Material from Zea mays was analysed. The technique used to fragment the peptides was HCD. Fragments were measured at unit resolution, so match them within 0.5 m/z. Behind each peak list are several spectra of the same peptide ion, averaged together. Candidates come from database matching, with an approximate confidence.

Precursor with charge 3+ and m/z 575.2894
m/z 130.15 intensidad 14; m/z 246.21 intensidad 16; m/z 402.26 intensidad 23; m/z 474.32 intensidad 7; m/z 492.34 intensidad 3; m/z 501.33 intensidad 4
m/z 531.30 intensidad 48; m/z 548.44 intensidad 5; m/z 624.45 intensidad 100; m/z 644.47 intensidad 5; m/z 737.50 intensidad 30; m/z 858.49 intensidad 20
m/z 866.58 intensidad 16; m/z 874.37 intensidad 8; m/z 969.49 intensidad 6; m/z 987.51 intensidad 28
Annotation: 246.21 [y2], 624.45 [y5], 737.50 [y6], 866.58 [y7], 402.26 [b3], 531.30 [b4], 858.49 [b7], 987.51 [b8], 130.15 [y1-NH3], 969.49 [b8-H2O]
Likeliest peptide: TYHEVIDEIYNTVK
P(correct): 90%
Molecular formula: C78H118N18O26
Calculated monoisotopic mass: 1722.8465 Da
Intensity explained: 90%
Cleavages seen: 6 of 13
Stretches of unproven order: T1-H3, V5-D7, Y10-T12, V13-K14